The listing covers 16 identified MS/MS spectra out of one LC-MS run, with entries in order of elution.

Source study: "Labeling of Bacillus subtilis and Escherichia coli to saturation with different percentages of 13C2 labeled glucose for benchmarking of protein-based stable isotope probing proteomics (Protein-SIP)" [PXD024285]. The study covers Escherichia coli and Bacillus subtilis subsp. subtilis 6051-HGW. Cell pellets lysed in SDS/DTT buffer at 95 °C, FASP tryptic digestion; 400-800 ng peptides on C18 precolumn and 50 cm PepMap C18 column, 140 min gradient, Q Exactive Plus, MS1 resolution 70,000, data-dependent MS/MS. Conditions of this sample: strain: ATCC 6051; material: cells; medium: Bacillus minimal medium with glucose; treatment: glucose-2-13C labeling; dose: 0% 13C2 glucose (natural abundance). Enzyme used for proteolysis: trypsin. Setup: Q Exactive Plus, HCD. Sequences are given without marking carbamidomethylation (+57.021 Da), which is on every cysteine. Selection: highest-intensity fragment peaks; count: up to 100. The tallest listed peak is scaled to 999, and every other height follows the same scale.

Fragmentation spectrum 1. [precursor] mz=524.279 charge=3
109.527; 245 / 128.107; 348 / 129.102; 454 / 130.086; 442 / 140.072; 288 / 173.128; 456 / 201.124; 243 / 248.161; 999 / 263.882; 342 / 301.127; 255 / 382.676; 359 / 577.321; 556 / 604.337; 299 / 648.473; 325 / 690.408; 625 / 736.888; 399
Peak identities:
248.161,y2
577.321,y5
690.408,y6
201.124,b2
129.102,y1-H2O
130.086,y1-NH3
382.676,b7-H2O(2+)
173.128,a2
301.127,internal-YH
Possible identities:
1. VTYHGHSVITVETK [good]
Formula: C70H111N19O22
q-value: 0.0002
Source protein: UPF0173 metal-dependent hydrolase YtkL (ytkL, Q795U4)

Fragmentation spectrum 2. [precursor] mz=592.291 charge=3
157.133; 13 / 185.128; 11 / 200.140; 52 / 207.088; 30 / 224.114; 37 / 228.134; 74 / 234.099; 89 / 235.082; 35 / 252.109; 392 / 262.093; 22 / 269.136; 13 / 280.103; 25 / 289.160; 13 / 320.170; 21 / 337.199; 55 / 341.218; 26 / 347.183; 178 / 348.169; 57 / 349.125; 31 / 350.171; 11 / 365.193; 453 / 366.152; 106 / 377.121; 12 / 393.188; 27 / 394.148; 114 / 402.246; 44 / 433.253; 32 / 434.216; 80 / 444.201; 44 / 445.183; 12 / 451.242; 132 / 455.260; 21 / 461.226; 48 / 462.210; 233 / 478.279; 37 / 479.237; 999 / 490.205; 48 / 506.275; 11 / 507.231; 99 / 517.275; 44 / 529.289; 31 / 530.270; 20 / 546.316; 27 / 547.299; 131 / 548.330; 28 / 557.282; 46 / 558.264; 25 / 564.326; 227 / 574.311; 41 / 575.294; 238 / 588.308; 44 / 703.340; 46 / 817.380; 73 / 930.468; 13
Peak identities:
289.160,y2
402.246,y3
517.275,y4
588.308,y5
703.340,y6
817.380,y7
930.468,y8
185.128,b2
157.133,a2
Possible identities:
1. LASNTETQLNDADINR [good]
Formula: C71H119N23O30
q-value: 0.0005
Source protein: Flagellar hook-associated protein 1 (flgK, P39810)

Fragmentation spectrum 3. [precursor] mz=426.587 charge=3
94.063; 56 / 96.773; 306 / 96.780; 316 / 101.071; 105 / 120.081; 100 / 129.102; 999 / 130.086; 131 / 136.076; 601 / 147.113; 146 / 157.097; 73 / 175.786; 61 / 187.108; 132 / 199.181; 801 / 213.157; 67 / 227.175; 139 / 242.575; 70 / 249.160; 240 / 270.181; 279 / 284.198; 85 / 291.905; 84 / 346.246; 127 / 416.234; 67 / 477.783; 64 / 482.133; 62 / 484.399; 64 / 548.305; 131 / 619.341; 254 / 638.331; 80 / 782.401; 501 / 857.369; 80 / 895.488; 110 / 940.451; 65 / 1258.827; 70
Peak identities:
147.113,y1
346.246,y3
548.305,y5
619.341,y6
782.401,y7
895.488,y8
227.175,b2
284.198,b3
129.102,y1-H2O
130.086,y1-NH3
199.181,a2
157.097,internal-GV
270.181,internal-LGV
136.076,imm Y
Possible identities:
1. LLGVIYASDAKK [firm]
Formula: C59H100N14O17
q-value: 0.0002
Source protein: Glycine betaine transport ATP-binding protein OpuAA (opuAA, P46920)

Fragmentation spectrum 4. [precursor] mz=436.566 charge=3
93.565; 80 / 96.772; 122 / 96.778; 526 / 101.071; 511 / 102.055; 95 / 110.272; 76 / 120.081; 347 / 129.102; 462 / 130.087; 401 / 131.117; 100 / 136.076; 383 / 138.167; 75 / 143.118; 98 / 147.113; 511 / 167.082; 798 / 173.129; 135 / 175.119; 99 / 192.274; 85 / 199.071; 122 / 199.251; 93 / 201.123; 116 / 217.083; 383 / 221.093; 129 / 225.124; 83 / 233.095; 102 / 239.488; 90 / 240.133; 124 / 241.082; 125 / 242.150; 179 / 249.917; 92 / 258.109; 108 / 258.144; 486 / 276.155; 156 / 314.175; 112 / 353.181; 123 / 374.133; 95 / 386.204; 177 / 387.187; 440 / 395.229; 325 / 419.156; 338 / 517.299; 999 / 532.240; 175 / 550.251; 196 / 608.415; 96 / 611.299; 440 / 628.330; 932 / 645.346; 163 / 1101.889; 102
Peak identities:
147.113,y1
276.155,y2
517.299,y4
201.123,b2
550.251,b5
129.102,y1-H2O
130.087,y1-NH3
258.144,y2-H2O
386.204,y3-H2O
387.187,y3-NH3
628.330,y5-NH3
314.175,y5-H2O(2+)
532.240,b5-H2O
173.129,a2
199.071,internal-SE-H2O
217.083,internal-SE
221.093,internal-YG
242.150,internal-LQ
258.109,internal-QE
101.071,imm Q
102.055,imm E
136.076,imm Y
Possible identities:
1. LSEYGLQLQEK [firm]
Formula: C58H94N14O20
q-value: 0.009
Source protein: Small ribosomal subunit protein uS4 (rpsD, P21466)

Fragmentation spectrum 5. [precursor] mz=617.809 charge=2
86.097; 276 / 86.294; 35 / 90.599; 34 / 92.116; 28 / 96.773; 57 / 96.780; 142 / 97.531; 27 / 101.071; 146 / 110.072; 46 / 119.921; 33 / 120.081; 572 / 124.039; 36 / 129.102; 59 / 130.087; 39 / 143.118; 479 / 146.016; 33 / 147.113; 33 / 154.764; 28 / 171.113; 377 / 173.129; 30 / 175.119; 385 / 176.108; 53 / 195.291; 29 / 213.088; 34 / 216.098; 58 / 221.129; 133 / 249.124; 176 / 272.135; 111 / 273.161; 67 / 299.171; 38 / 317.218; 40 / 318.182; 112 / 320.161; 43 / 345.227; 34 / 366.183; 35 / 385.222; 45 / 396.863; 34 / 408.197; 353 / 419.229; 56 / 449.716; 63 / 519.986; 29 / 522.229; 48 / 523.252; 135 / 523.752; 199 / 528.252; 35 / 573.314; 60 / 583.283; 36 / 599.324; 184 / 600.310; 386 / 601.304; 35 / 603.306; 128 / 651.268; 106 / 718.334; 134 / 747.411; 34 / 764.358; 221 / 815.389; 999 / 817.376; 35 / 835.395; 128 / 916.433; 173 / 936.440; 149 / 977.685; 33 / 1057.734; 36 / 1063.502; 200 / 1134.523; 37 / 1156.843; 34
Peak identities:
175.119,y1
522.229,y4
651.268,y5
764.358,y6
835.395,y7
936.440,y8
171.113,b2
299.171,b3
272.135,y2-H2O
817.376,y7-H2O
523.752,y9-H2O(2+)
143.118,a2
86.097,imm L/I
101.071,imm Q
Possible identities:
1. GIQTALEMTDR [good]
Formula: C50H87N15O19S
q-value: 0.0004
Source protein: RsbT co-antagonist protein RsbRA (rsbRA, P42409)
Probably mixed in: VAFTPDEEIGR (2+, m/z 617.31): b3 318.182, b4 419.229, y5 603.306, y6 718.334, y7 815.389, y8 916.433, y9 1063.502

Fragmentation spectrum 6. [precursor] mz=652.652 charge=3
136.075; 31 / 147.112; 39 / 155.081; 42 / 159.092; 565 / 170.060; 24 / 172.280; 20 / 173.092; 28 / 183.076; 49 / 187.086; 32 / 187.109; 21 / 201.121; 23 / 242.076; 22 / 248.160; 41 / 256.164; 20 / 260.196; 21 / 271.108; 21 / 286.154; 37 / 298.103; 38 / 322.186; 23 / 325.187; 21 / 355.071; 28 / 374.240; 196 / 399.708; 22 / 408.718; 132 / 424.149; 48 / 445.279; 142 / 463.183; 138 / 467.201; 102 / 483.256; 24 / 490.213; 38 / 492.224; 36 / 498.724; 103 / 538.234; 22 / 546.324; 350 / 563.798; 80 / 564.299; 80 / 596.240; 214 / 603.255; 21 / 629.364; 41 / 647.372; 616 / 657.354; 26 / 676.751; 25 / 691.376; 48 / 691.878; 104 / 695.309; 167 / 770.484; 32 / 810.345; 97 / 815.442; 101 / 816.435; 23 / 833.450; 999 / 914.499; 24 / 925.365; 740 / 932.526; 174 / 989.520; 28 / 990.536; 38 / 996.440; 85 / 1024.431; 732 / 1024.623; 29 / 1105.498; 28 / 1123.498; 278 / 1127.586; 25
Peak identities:
147.112,y1
260.196,y2
374.240,y4
445.279,y5
546.324,y6
647.372,y7
833.450,y8
932.526,y9
467.201,b5
596.240,b6
695.309,b7
810.345,b8
925.365,b9
463.183,b9(2+)
1024.431,b10
1123.498,b11
629.364,y7-H2O
815.442,y8-H2O
408.718,y8-NH3(2+)
914.499,y9-H2O
242.076,b3-NH3
1105.498,b11-H2O
996.440,a10
155.081,internal-TA-H2O
173.092,internal-TA
286.154,internal-VW
159.092,imm W
Possible identities:
1. SGNAHEVDDVVWTTAGGIK [firm]
Formula: C84H130N24O30
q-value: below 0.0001
Source protein: Probable siderophore-binding lipoprotein YfiY (yfiY, O31567)

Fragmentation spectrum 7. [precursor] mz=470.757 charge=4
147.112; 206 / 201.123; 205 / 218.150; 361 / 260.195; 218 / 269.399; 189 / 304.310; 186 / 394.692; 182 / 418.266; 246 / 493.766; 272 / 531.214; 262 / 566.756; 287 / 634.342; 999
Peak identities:
147.112,y1
218.150,y2
418.266,y4
634.342,y6
493.766,b8(2+)
201.123,y2-NH3
Possible identities:
1. KTKEEIEQFLTDSLAK [good]
Formula: C83H138N20O29
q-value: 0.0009
Source protein: Thioredoxin-like protein YtpP (ytpP, O34357)

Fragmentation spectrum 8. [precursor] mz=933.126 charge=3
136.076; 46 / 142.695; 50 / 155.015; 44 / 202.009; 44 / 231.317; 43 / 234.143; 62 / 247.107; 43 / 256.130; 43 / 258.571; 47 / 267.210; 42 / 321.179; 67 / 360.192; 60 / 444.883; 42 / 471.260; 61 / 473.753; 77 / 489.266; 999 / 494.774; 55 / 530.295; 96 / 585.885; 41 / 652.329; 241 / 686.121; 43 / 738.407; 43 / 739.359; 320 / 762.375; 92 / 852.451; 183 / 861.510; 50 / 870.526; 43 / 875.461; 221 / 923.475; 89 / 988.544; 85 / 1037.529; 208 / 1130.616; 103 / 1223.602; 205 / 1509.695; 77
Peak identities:
234.143,y2
321.179,y3
489.266,y5
652.329,y6
739.359,y7
852.451,y8
923.475,y9
1037.529,y10
1223.602,y12
1509.695,y15
762.375,b7
875.461,b8
988.544,b9
494.774,b9(2+)
530.295,b10(2+)
1130.616,b11
471.260,y5-H2O
256.130,internal-PAS
136.076,imm Y
Possible identities:
1. YAADKNVLIAAASGNDGENALSYPASSK [firm]
Formula: C120H189N33O44
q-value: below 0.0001
Source protein: Cell wall-associated protease (wprA, P54423)

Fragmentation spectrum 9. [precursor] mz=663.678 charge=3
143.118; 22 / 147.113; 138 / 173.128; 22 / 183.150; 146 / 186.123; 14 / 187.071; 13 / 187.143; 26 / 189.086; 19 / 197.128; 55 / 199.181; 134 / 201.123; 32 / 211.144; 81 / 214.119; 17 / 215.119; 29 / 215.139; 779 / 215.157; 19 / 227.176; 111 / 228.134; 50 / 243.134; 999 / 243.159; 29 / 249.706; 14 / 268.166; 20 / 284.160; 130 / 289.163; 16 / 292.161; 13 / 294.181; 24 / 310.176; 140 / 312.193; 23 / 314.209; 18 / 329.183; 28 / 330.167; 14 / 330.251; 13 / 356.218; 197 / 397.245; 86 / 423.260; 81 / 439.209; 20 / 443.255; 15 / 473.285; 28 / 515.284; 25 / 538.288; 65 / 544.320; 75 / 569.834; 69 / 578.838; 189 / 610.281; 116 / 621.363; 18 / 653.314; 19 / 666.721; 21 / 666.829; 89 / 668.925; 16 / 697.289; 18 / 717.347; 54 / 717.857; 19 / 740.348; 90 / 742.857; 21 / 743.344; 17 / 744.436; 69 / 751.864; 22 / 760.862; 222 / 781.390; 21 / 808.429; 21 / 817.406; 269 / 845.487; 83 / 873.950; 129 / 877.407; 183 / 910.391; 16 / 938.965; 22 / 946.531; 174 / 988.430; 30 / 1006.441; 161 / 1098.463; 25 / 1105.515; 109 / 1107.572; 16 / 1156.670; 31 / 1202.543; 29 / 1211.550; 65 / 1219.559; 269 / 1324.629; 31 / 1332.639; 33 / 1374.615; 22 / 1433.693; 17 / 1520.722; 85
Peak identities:
147.113,y1
310.176,y2
423.260,y3
538.288,y4
653.314,y5
740.348,y6
877.407,y7
439.209,y7(2+)
1006.441,y8
1105.515,y9
1219.559,y10
610.281,y10(2+)
1332.639,y11
666.829,y11(2+)
1433.693,y12
717.347,y12(2+)
1520.722,y13
760.862,y13(2+)
817.406,y14(2+)
873.950,y15(2+)
243.134,b2
356.218,b3
988.430,y8-H2O
1202.543,y10-NH3
751.864,y13-H2O(2+)
717.857,b13-NH3(2+)
215.139,a2
173.128,internal-LS-CO
186.123,internal-NV-CO
189.086,internal-ST
199.181,internal-IL-CO
201.123,internal-LS
214.119,internal-NV
227.176,internal-IL
228.134,internal-IN
314.209,internal-ILS
329.183,internal-TIN
Possible identities:
1. IEILSTINVEHSDDLYK [firm]
Formula: C88H141N21O31
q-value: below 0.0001
Source protein: Uncharacterized protein YpmA (ypmA, P54395)
Probably mixed in: GIPLTTSIAALNR (2+, m/z 663.89): b3 268.166, y2 289.163, y4 473.285, y5 544.320, y7 744.436, y8 845.487, y9 946.531, y11 1156.670

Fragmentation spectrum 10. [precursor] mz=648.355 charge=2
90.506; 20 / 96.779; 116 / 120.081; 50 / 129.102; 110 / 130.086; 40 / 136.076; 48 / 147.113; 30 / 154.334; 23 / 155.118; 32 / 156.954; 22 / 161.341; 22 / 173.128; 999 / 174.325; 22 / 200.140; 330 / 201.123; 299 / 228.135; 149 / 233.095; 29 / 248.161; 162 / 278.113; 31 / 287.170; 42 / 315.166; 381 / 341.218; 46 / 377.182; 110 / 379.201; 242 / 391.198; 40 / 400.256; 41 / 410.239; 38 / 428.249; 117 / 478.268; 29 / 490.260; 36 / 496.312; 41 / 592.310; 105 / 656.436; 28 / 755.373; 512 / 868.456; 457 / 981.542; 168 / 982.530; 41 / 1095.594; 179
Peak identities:
147.113,y1
248.161,y2
379.201,y3
478.268,y4
592.310,y5
755.373,y6
868.456,y7
981.542,y8
1095.594,y9
201.123,b2
315.166,b3
428.249,b4
129.102,y1-H2O
130.086,y1-NH3
410.239,b4-H2O
173.128,a2
287.170,a3
400.256,a4
200.140,internal-LN-CO
228.135,internal-LN
233.095,internal-MT
278.113,internal-YN
341.218,internal-LNL
377.182,internal-YNV
391.198,internal-LYN
136.076,imm Y
Possible identities:
1. SLNLLYNVMTK [firm]
Formula: C58H98N14O17S
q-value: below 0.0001
Source protein: D-alanine aminotransferase (dat, O07597)

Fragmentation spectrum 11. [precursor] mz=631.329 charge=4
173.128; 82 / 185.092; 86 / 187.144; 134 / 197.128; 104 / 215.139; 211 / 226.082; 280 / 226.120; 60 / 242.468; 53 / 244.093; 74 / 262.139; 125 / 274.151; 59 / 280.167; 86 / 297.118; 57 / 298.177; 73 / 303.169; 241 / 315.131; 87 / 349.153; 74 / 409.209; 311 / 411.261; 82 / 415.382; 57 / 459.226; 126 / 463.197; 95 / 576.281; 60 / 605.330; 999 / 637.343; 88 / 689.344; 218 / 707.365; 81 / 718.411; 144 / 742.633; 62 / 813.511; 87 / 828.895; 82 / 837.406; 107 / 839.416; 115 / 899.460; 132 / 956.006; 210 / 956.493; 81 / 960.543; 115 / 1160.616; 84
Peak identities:
262.139,y2
409.209,y3
605.330,y5
303.169,y5(2+)
718.411,y6
960.543,y8
1160.616,y10
899.460,y15(2+)
956.006,y16(2+)
244.093,b2
315.131,b3
226.082,b2-H2O
297.118,b3-H2O
837.406,b15-H2O(2+)
185.092,internal-PS
197.128,internal-PV
280.167,internal-PSI-H2O
298.177,internal-PSI
411.261,internal-PSIL
459.226,internal-PVFD
Possible identities:
1. ENAPSILYVTHHAEEILPVFDK [good]
Formula: C116H176N28O35
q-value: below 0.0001
Source protein: Uncharacterized ABC transporter ATP-binding protein YlmA (ylmA, O31723)

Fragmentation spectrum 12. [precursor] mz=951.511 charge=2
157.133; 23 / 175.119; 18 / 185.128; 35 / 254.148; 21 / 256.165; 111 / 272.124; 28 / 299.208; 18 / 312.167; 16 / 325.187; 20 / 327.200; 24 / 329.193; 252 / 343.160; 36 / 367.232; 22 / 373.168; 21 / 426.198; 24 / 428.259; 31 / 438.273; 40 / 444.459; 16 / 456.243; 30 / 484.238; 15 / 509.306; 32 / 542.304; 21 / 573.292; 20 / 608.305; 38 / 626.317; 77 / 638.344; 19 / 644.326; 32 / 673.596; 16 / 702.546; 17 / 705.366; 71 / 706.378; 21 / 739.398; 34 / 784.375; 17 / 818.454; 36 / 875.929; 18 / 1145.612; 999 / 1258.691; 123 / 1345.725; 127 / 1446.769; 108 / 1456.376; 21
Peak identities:
175.119,y1
329.193,y3
428.259,y4
542.304,y5
705.366,y6
818.454,y7
1145.612,y10
1258.691,y11
1345.725,y12
1446.769,y13
185.128,b2
256.165,b3
327.200,b4
456.243,b5
644.326,b7
312.167,y3-NH3
626.317,b7-H2O
739.398,b8-H2O
157.133,a2
299.208,a4
254.148,internal-VPG
272.124,internal-AAE
373.168,internal-AAET
Possible identities:
1. AIAAETSLPVMLYNVPGR [firm]
Formula: C85H140N22O25S
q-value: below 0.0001
Source protein: 4-hydroxy-tetrahydrodipicolinate synthase (dapA, Q04796)

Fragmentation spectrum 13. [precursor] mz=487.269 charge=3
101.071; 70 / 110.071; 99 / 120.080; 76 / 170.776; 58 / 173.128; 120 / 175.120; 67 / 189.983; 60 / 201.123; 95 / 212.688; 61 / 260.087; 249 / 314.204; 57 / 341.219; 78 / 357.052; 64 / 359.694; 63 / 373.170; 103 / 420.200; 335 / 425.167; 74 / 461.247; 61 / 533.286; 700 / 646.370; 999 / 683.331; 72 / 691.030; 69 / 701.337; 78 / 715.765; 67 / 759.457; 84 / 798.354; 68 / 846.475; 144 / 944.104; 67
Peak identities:
175.120,y1
420.200,y3
533.286,y4
646.370,y5
759.457,y6
846.475,y7
201.123,b2
373.170,b4
701.337,b7
683.331,b7-H2O
173.128,a2
260.087,internal-SGD
314.204,internal-SII
341.219,internal-ILN
101.071,imm Q
Possible identities:
1. ISGDLQSIILNMR [firm]
Formula: C62H110N18O20S
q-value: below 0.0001
Source protein: Chemotaxis protein CheA (cheA, P29072)

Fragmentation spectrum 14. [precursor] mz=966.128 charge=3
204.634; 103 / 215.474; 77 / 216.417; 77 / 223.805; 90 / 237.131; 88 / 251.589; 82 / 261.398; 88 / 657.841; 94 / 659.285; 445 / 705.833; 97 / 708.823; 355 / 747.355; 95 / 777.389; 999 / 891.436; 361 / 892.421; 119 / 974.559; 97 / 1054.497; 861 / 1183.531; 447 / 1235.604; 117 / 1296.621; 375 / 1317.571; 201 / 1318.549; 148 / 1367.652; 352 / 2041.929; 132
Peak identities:
777.389,y7
891.436,y8
1054.497,y9
1183.531,y10
1296.621,y11
1367.652,y12
1317.571,b11
Possible identities:
1. YAYVM(+15.99)TELSNEVIALEYNPTAGEFR [good]
Formula: C130H194N30O43S
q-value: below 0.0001
Source protein: 6-phosphogluconolactonase (pgl, O34499)

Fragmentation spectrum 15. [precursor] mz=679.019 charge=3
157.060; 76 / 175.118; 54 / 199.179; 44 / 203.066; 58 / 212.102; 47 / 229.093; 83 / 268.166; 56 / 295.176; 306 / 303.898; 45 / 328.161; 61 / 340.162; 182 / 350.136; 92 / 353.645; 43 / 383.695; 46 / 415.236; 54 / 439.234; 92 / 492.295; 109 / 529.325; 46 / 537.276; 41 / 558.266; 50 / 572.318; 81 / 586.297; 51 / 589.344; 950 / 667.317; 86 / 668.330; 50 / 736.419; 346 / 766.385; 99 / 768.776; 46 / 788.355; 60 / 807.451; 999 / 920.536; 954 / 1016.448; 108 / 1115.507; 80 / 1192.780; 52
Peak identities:
175.118,y1
492.295,y4
589.344,y5
295.176,y5(2+)
736.419,y6
807.451,y7
920.536,y8
203.066,b2
350.136,b3
788.355,b7
1016.448,b9
1115.507,b10
572.318,y5-NH3
212.102,internal-PN
229.093,internal-NN
268.166,internal-PGI
328.161,internal-VNN
340.162,internal-PNQ
415.236,internal-FPGI
667.317,internal-PNQVNN
Possible identities:
1. SDFPNQVNNVLAFPGIFR [firm]
Formula: C94H139N25O26
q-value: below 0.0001
Source protein: Bifunctional malic/malolactic enzyme (ytsJ, O34962)

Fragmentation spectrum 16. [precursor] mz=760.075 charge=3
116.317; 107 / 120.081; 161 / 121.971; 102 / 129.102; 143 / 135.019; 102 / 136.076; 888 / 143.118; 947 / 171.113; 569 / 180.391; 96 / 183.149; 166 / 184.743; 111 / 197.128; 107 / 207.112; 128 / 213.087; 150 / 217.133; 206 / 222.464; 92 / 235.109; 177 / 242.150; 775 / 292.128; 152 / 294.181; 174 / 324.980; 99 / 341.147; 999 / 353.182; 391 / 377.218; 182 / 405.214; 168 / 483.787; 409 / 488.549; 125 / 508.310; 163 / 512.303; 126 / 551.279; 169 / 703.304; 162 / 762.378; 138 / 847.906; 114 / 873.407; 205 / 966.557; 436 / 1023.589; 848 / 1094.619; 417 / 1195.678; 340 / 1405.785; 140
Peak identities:
508.310,y4
966.557,y8
483.787,y8(2+)
1023.589,y9
512.303,y9(2+)
1094.619,y10
1195.678,y11
1405.785,y13
171.113,b2
242.150,b3
405.214,b4
873.407,b8
129.102,y1-H2O
143.118,a2
377.218,a4
207.112,internal-AY-CO
213.087,internal-PD
235.109,internal-AY
292.128,internal-YQ
341.147,internal-QPD
551.279,internal-PDQPL
120.081,imm F
136.076,imm Y
Possible identities:
1. GIAYQPDQPLTAGPFTITFLK [good]
Formula: C108H164N24O30
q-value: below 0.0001
Source protein: Probable metallo-hydrolase YhfI (yhfI, O07607)